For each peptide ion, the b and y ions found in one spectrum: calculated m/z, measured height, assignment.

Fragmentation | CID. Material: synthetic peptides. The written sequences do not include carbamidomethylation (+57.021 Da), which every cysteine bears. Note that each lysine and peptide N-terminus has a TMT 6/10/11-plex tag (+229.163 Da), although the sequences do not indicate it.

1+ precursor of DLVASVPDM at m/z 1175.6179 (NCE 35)
(345.197,5) [b1], (458.281,9) [b2],
(557.350,22) [b3], (628.387,26) [b4],
(715.419,45) [b5], (814.487,100) [b6],
(911.540,2) [b7], (1026.567,32) [b8]

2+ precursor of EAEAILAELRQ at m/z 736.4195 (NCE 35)
(303.178,3) [y2], (359.213,20) [b1],
(416.262,58) [y3], (430.250,11) [b2],
(457.277,1) [y8++], (545.304,10) [y4],
(557.317,3) [y10++], (559.292,41) [b3],
(616.341,14) [y5], (630.330,46) [b4],
(663.385,100) [b10++], (729.425,11) [y6],
(743.414,37) [b5], (842.509,11) [y7],
(856.498,42) [b6], (913.547,30) [y8],
(927.535,34) [b7], (1042.589,16) [y9],
(1056.578,66) [b8], (1113.626,25) [y10],
(1169.661,7) [b9], (1325.763,3) [b10]

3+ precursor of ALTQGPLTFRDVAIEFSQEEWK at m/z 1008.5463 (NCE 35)
(301.207,9) [b1], (376.276,25) [y1],
(414.291,17) [b2], (474.753,2) [y5++],
(515.339,16) [b3], (562.355,48) [y2],
(591.803,1) [y7++], (643.398,24) [b4],
(656.325,3) [y8++], (657.890,9) [b10++],
(691.398,36) [y3], (700.419,20) [b5],
(715.404,78) [b11++], (748.385,2) [y10++],
(764.938,14) [b12++], (797.472,2) [b6],
(800.456,47) [b13++], (820.440,26) [y4],
(855.433,2) [y12++], (856.998,46) [b14++],
(910.556,22) [b7], (921.520,100) [b15++],
(933.483,10) [y13++], (948.499,14) [y5],
(995.054,15) [b16++], (1011.604,7) [b8],
(1035.531,32) [y6], (1038.570,20) [b17++],
(1057.541,12) [y15++], (1102.599,23) [b18++],
(1114.083,3) [y16++], (1158.672,13) [b9],
(1162.610,27) [y17++], (1167.121,23) [b19++],
(1182.599,52) [y7], (1191.121,53) [y18++],
(1231.642,68) [b20++], (1255.150,8) [y19++],
(1305.674,43) [y20++], (1311.642,35) [y8],
(1314.773,5) [b10], (1324.682,22) [b21++],
(1362.216,43) [y21++], (1424.726,30) [y9],
(1429.800,7) [b11], (1495.763,12) [y10],
(1528.869,3) [b12], (1594.831,15) [y11],
(1599.906,4) [b13], (1709.858,6) [y12],
(1712.990,4) [b14], (1842.032,4) [b15],
(1989.101,2) [b16]

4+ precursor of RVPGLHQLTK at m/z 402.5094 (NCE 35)
(188.642,3) [y1++], (193.639,1) [b1++],
(239.165,6) [y2++], (243.174,1) [b2++],
(342.548,19) [y7+++], (359.737,5) [y4++],
(376.276,27) [y1], (377.571,48) [b8+++],
(445.282,100) [b6++], (477.323,76) [y2],
(484.808,4) [y6++], (485.340,2) [b2],
(509.311,47) [b7++], (561.845,1) [y8++],
(565.853,4) [b8++], (590.407,13) [y3],
(752.498,1) [b5]

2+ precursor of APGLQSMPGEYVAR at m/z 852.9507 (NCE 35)
(301.207,33) [b1], (345.224,2) [y3],
(396.206,6) [y7++], (398.260,2) [b2],
(455.282,5) [b3], (508.288,19) [y4],
(568.366,11) [b4], (569.271,3) [y10++],
(637.330,1) [y5], (694.352,6) [y6],
(696.424,14) [b5], (702.851,51) [y13++],
(783.456,12) [b6], (791.405,56) [y7],
(914.497,47) [b7], (922.445,10) [y8],
(1009.477,23) [y9], (1011.549,5) [b8],
(1068.571,1) [b9], (1137.536,13) [y10],
(1197.614,13) [b10], (1250.620,4) [y11],
(1307.641,4) [y12], (1360.677,4) [b11],
(1404.694,100) [y13], (1459.745,4) [b12],
(1530.782,11) [b13]

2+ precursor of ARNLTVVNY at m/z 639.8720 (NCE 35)
(296.124,15) [y2], (393.245,18) [b5++],
(395.193,5) [y3], (442.779,55) [b6++],
(457.308,5) [b2], (492.314,88) [b7++],
(549.335,100) [b8++], (571.351,2) [b3],
(684.435,5) [b4], (785.483,10) [b5],
(884.552,40) [b6], (983.620,50) [b7],
(1097.663,5) [b8]

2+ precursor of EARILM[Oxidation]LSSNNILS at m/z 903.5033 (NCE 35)
(359.213,4) [b1], (586.351,2) [b3],
(680.876,6) [b10++], (699.435,4) [b4],
(724.401,8) [y13++], (737.898,100) [b11++],
(794.440,69) [b12++], (812.519,8) [b5],
(847.452,10) [y8], (850.982,50) [b13++],
(959.555,4) [b6], (1072.639,6) [b7],
(1159.671,4) [b8], (1447.794,2) [y13],
(1474.789,2) [b11]

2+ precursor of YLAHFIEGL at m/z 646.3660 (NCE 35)
(318.166,2) [y3], (357.710,37) [b4++],
(431.250,68) [y4], (487.787,37) [b6++],
(506.318,3) [b2], (552.308,100) [b7++],
(577.355,15) [b3], (578.318,4) [y5],
(580.819,57) [b8++], (714.414,27) [b4],
(715.377,4) [y6], (861.482,19) [b5],
(974.566,13) [b6]

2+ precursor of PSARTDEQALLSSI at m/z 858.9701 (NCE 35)
(306.166,1) [y3], (414.255,2) [b2],
(485.292,4) [b3], (493.759,4) [b7++],
(532.334,1) [y5], (557.788,7) [b8++],
(593.307,51) [b9++], (616.828,2) [y11++],
(641.393,7) [b4], (649.849,100) [b10++],
(652.346,2) [y12++], (706.391,100) [b11++],
(731.430,4) [y7], (742.441,6) [b5],
(749.907,69) [b12++], (793.423,36) [b13++],
(986.510,7) [b7], (1114.569,4) [b8],
(1185.606,9) [b9], (1298.690,14) [b10],
(1390.717,2) [y13], (1411.774,5) [b11]

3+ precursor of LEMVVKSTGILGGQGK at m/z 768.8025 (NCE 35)
(343.254,10) [b1], (376.276,11) [y1],
(433.297,17) [y2], (472.297,22) [b2],
(530.322,2) [y9++], (561.356,9) [y3],
(573.838,1) [y10++], (579.870,34) [b6++],
(603.337,18) [b3], (618.377,22) [y4],
(623.386,20) [b7++], (673.910,34) [b8++],
(675.399,74) [y5], (702.406,100) [b4],
(752.467,21) [y11++], (758.962,39) [b10++],
(788.483,46) [y6], (801.474,34) [b5],
(815.504,77) [b11++], (844.015,18) [b12++],
(851.535,16) [y13++], (872.526,14) [b13++],
(901.567,8) [y7], (917.055,36) [y14++],
(936.555,11) [b14++], (958.588,21) [y8],
(965.066,6) [b15++], (981.577,36) [y15++],
(1059.636,12) [y9], (1146.668,18) [y10],
(1158.732,4) [b6], (1245.764,1) [b7],
(1346.812,3) [b8], (1403.833,1) [b9],
(1503.926,1) [y11], (1516.917,2) [b10],
(1630.001,2) [b11]

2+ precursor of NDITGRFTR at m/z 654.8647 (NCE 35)
(344.213,11) [b1], (423.235,6) [y3],
(425.748,17) [y7++], (443.751,9) [b6++],
(459.240,100) [b2], (483.262,3) [y8++],
(517.285,3) [b7++], (567.809,17) [b8++],
(572.324,9) [b3], (636.358,14) [y5],
(673.372,3) [b4], (730.393,3) [b5],
(737.405,6) [y6], (850.489,57) [y7],
(886.494,6) [b6], (965.516,20) [y8],
(1134.610,17) [b8]

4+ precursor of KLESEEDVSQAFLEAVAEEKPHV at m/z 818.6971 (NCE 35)
(237.157,1) [y4+++], (255.145,2) [y2],
(294.218,2) [b1++], (352.198,17) [y3],
(355.232,3) [y4++], (415.281,3) [b3++],
(419.753,3) [y5++], (519.793,11) [y7++],
(523.318,3) [b5++], (556.977,2) [y13+++],
(569.327,4) [y8++], (587.428,11) [b1],
(599.663,2) [y14+++], (604.845,9) [y9++],
(645.353,62) [b7++], (661.696,6) [y16+++],
(669.367,11) [y10++], (694.887,43) [b8++],
(700.512,9) [b2], (709.456,13) [y4],
(725.909,7) [y11++], (738.403,19) [b9++],
(743.053,8) [y18+++], (786.067,21) [y19+++],
(799.443,19) [y12++], (802.433,32) [b10++],
(829.555,6) [b3], (838.498,100) [y5],
(858.092,3) [y21+++], (911.485,82) [b12++],
(916.587,2) [b4], (942.507,10) [y15++],
(967.541,31) [y6], (974.197,40) [b20+++],
(992.041,6) [y16++], (1006.548,2) [b21+++],
(1032.549,32) [b14++], (1038.578,34) [y7],
(1045.629,3) [b5], (1049.555,2) [y17++],
(1052.234,2) [b22+++], (1068.067,30) [b15++],
(1114.076,3) [y18++], (1117.601,22) [b16++],
(1137.646,6) [y8], (1153.120,9) [b17++],
(1208.684,6) [y9], (1217.641,7) [b18++],
(1222.113,1) [y20++], (1282.163,13) [b19++],
(1286.634,1) [y21++], (1289.699,1) [b7],
(1337.726,4) [y10], (1388.767,3) [b8],
(1603.858,1) [b10], (1674.895,1) [b11]

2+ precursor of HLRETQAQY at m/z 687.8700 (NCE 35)
(310.140,3) [y2], (367.229,5) [b1],
(381.177,1) [y3], (383.232,3) [b4++],
(433.756,5) [b5++], (480.313,5) [b2],
(497.785,16) [b6++], (504.759,1) [y8++],
(509.235,1) [y4], (533.304,14) [b7++],
(597.333,100) [b8++], (610.283,4) [y5],
(636.414,4) [b3], (765.457,4) [b4],
(866.505,3) [b5], (895.427,5) [y7],
(994.563,6) [b6], (1008.511,6) [y8],
(1065.600,9) [b7]